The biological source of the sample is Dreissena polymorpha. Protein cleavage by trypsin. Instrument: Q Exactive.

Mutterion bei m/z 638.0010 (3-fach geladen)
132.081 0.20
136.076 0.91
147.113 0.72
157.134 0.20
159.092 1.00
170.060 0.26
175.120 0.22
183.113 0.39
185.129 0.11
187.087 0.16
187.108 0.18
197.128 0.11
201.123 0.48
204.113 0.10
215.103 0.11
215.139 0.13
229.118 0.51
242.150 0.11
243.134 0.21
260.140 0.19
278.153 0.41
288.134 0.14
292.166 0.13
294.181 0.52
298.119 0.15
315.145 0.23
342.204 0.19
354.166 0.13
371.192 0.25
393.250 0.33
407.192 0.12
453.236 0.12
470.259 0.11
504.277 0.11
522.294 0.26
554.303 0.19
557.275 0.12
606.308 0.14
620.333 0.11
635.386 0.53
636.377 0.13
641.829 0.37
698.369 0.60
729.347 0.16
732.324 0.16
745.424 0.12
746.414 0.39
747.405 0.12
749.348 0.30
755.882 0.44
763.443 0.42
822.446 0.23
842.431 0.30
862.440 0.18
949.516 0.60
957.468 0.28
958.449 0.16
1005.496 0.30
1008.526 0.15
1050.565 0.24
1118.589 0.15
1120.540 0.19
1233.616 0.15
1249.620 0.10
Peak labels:
- immonium Y, 136.08
- y(1), 147.11
- immonium W, 159.09
- internal DV-CO, 187.11
- y(3)++, 197.13
- internal VE-CO, 201.12
- internal DV, 215.10
- internal LT, 215.14
- internal VE, 229.12
- internal QL, 242.15
- internal LE, 243.13
- internal TW-CO, 260.14
- internal TW, 288.13
- b(2), 292.17
- y(2), 294.18
- internal WQ, 315.15
- internal LEV, 342.20
- internal QLE, 371.19
- y(3), 393.25
- b(3), 407.19
- internal QLEV, 470.26
- y(4)-H2O, 504.28
- y(4), 522.29
- internal WQLE, 557.28
- b(6)-NH3, 732.32
- y(6)-H2O, 745.42
- y(6)-NH3, 746.41
- b(6), 749.35
- y(6), 763.44
- b(7), 862.44
- y(7), 949.52
- y(8), 1050.57
Candidates:
1. YKDVENLTWQLEVFK (0.99)
Mods: none | Formula: C90H134N20O26 | Matched intensity: 57% | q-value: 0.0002 | Protein: EF-hand domain-containing protein (DPMN_051188, A0A9D4CHF6) | Taxon: Dreissena polymorpha | Stretches of unproven order: Y1-K2, V4-N6, Q10-L11